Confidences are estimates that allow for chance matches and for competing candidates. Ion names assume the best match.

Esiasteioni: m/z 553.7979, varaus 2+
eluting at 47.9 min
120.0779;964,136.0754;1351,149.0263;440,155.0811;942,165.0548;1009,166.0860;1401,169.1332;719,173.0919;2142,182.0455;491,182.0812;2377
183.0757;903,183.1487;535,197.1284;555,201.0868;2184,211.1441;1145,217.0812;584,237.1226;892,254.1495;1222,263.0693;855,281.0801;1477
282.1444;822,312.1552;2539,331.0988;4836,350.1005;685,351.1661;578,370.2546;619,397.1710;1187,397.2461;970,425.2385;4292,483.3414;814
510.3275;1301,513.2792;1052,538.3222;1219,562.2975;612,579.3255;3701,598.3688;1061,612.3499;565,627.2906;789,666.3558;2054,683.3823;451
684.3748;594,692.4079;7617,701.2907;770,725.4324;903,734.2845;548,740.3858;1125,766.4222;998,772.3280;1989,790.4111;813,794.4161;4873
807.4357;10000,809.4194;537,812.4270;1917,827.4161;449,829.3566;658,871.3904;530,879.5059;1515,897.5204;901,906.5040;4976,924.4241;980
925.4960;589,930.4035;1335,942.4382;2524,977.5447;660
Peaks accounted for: y1 (182.0812); y4 (579.3255); y5 (692.4079); y6 (807.4357); y7 (906.5040); y8 (977.5447); b2 (201.0868); b7 (812.4270); y4-17 (562.2975); y6-17 (790.4111); b2-18 (183.0757); b3-18 (282.1444); b4-18 (397.1710); b6-18 (666.3558); b7-18 (794.4161); a2 (173.0919); int. DIRQ (513.2792); immonium Y (136.0754)
Possible sequences: {"EAVDIRQIY": "99%"}
Chemical formula: C49H79N13O16; Calculated monoisotopic mass: 1105.5768 Da; Precursor error: +4.0 ppm; Matched intensity: 49%; Protein: Transcriptional enhancer factor TEF-3 (TEAD4, Q15561); Residues: 263-271; Measured neutral mass: 1105.581 Da
Probable second peptide in the scan: IPVDISDSDM(ox)/2 at m/z 554.25, with b2 (211.1441); y2 (281.0801); b4 (425.2385); b5 (538.3222); b7 (740.3858); b8 (827.4161); b9 (942.4382)

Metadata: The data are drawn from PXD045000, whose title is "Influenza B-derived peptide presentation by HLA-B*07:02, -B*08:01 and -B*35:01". This one is from Homo sapiens. Sample details: strain: C1R.B*35:01; material: B-lymphoblastoid cells; genotype: transfected with HLA-B*35:01; treatment: uninfected; extract: HLA class I peptides immunopurified with W6/32 antibody; fraction: pool 7. The peptides went into the measurement without being digested by a protease. The mass spectrometer was Q Exactive.